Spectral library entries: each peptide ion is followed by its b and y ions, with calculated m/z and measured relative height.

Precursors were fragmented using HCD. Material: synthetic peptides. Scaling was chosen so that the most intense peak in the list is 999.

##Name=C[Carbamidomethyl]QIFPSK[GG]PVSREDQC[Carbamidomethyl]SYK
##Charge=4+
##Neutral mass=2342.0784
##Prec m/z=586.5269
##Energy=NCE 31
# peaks
- 147.113 : 50 y1
- 289.096 : 110 b2
- 310.176 : 20 y2
- 402.181 : 160 b3
- 456.879 : 80 y11(3+)
- 537.591 : 20 y12(3+)
- 549.249 : 130 b4
- 586.754 : 60 y9(2+)
- 598.953 : 120 y14(3+)
- 636.288 : 50 y10(2+)
- 647.976 : 20 y15(3+)
- 684.814 : 999 y11(2+)
- 733.334 : 20 b6
- 805.883 : 30 y12(2+)
- 849.399 : 50 y13(2+)
- 897.926 : 50 y14(2+)
- 1017.462 : 20 b16(2+)
//

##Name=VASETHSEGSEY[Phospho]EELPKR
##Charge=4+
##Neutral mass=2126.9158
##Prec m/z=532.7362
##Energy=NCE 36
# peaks
- 171.113 : 190 b2
- 175.119 : 250 y1
- 200.637 : 80 y3(2+)
- 257.179 : 70 y4(2+)
- 258.145 : 20 b3
- 303.214 : 70 y2
- 386.222 : 10 y6(2+)
- 400.267 : 999 y3
- 507.736 : 40 y7(2+)
- 513.351 : 300 y4
- 547.570 : 20 y13(3+)
- 572.258 : 10 y8(2+)
- 642.393 : 260 y5
- 644.284 : 60 y10(2+)
- 653.277 : 80 y16(3+)
- 676.956 : 40 y17(3+)
- 752.322 : 60 y12(2+)
- 771.436 : 240 y6
- 820.851 : 80 y13(2+)
- 1014.466 : 160 y7
- 1230.540 : 20 y9
//

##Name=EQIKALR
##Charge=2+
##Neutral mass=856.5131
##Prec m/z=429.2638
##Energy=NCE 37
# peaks
- 175.119 : 609 y1
- 244.171 : 60 y4(2+)
- 258.108 : 240 b2
- 288.203 : 190 y2
- 300.713 : 30 y5(2+)
- 342.208 : 40 b6(2+)
- 359.240 : 739 y3
- 487.335 : 999 y4
- 600.419 : 669 y5
- 728.478 : 20 y6
//

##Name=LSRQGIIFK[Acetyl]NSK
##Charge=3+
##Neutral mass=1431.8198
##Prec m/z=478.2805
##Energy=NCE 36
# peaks
- 147.113 : 160 y1
- 201.123 : 50 b2
- 234.145 : 210 y2
- 333.184 : 70 y5(2+)
- 348.188 : 460 y3
- 357.224 : 110 b3
- 485.283 : 50 b4
- 518.293 : 579 y4
- 542.305 : 859 b5
- 616.859 : 30 y10(2+)
- 655.389 : 919 b6
- 660.375 : 170 y11(2+)
- 665.362 : 999 y5
- 768.473 : 100 b7
- 778.446 : 330 y6
//

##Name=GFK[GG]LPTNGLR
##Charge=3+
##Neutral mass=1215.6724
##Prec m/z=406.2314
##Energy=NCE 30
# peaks
- 175.119 : 230 y1
- 205.097 : 120 b2
- 224.121 : 40 b3(2+)
- 288.203 : 40 y2
- 329.188 : 240 y6(2+)
- 345.224 : 290 y3
- 385.730 : 20 y7(2+)
- 447.235 : 430 b3
- 459.267 : 689 y4
- 560.319 : 709 b4
- 580.333 : 20 y9(2+)
- 657.372 : 999 b5
- 758.420 : 20 b6
- 770.452 : 60 y7
//

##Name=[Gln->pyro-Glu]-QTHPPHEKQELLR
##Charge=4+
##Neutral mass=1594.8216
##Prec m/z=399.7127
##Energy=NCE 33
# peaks
- 175.119 : 569 y1
- 201.147 : 20 y3(2+)
- 213.087 : 30 b2
- 288.203 : 999 y2
- 341.159 : 120 b6(2+)
- 350.146 : 759 b3
- 351.533 : 80 y8(3+)
- 356.174 : 30 b9(3+)
- 383.884 : 250 y9(3+)
- 393.745 : 50 y6(2+)
- 401.287 : 629 y3
- 405.680 : 50 b7(2+)
- 416.235 : 400 y10(3+)
- 447.199 : 70 b4
- 458.267 : 50 y7(2+)
- 461.921 : 40 y11(3+)
- 469.728 : 60 b8(2+)
- 526.796 : 400 y8(2+)
- 530.330 : 480 y4
- 533.757 : 70 b9(2+)
- 575.322 : 410 y9(2+)
- 598.278 : 40 b10(2+)
- 623.849 : 80 y10(2+)
- 658.388 : 270 y5
- 681.310 : 60 b6
- 786.483 : 120 y6
- 810.353 : 50 b7
- 915.526 : 160 y7
- 938.448 : 20 b8
- 1052.585 : 20 y8
//

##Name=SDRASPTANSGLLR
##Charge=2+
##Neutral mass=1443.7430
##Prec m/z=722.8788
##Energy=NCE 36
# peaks
- 175.119 : 460 y1
- 203.066 : 80 b2
- 288.203 : 20 y2
- 359.167 : 210 b3
- 430.204 : 30 b4
- 450.712 : 20 b9(2+)
- 458.309 : 70 y4
- 464.764 : 90 y9(2+)
- 494.228 : 20 b10(2+)
- 517.237 : 70 b5
- 545.341 : 30 y5
- 621.849 : 999 y12(2+)
- 659.383 : 70 y6
- 715.337 : 60 b7
- 730.421 : 120 y7
- 786.374 : 30 b8
- 831.468 : 70 y8
- 900.417 : 80 b9
- 928.521 : 669 y9
- 1015.553 : 330 y10
- 1044.470 : 250 b11
- 1086.590 : 380 y11
- 1157.555 : 160 b12
- 1270.639 : 90 b13
//

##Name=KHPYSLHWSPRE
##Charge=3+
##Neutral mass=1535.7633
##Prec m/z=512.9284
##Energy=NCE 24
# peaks
- 148.060 : 20 y1
- 266.161 : 140 b2
- 401.214 : 20 y3
- 406.196 : 30 y6(2+)
- 432.230 : 60 b7(2+)
- 488.246 : 60 y4
- 506.254 : 30 y8(2+)
- 525.269 : 20 b8(2+)
- 587.786 : 20 y9(2+)
- 636.312 : 999 y10(2+)
- 674.326 : 110 y5
- 704.841 : 170 y11(2+)
- 726.393 : 10 b6
- 811.385 : 20 y6
//

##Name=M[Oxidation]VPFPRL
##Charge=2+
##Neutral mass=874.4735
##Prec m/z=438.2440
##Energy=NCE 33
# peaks
- 132.102 : 20 y1
- 247.111 : 60 b2
- 315.192 : 40 y5(2+)
- 385.256 : 130 y3
- 532.324 : 60 y4
- 629.377 : 999 y5
- 728.445 : 20 y6
//